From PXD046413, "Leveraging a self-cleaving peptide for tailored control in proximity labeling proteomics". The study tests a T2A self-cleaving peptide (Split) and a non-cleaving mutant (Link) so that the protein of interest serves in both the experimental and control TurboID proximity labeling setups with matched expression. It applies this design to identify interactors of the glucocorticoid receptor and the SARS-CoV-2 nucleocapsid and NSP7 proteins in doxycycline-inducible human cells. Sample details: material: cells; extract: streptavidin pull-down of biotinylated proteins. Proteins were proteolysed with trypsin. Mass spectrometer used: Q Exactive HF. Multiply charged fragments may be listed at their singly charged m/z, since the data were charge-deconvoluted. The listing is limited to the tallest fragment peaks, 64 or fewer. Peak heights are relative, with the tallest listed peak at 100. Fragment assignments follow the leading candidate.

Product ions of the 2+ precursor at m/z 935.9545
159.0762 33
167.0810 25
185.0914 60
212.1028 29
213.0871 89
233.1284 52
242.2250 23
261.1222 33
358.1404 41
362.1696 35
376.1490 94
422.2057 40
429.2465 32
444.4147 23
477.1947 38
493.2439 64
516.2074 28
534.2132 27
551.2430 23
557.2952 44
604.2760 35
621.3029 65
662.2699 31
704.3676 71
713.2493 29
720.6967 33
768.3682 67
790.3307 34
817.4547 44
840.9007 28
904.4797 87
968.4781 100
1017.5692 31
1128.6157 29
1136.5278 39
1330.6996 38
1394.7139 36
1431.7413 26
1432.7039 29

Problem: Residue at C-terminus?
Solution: Lysine, symbol K.

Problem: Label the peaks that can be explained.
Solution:
y3 422.2057
y4 493.2439
y5 621.3029
y6 768.3682
y8 968.4781
y12 1394.7139
b2 213.0871
b3 376.1490
b4 477.1947
b5 534.2132
b6 662.2699
b7 790.3307
y4-CH4SO 429.2465
y5-NH3 604.2760
y6-CH4SO 704.3676
y7-CH4SO 817.4547
y8-CH4SO 904.4797
y9-CH4SO 1017.5692
y12-CH4SO 1330.6996
b3-H2O 358.1404
b5-H2O 516.2074
a2 185.0914
int TG 159.0762
int PY-CO 233.1284
int PY 261.1222
int PYT 362.1696

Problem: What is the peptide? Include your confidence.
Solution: DPYTGQQISLFQAM[Oxidation]QK, probability 0.99

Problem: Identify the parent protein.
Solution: Plectin (PLEC, Q15149), residues 2916 to 2931 (other genes whose proteins hold it: 1).

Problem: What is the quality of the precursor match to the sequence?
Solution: Calculation gives m/z 935.9538, hence an error of +0.7 ppm.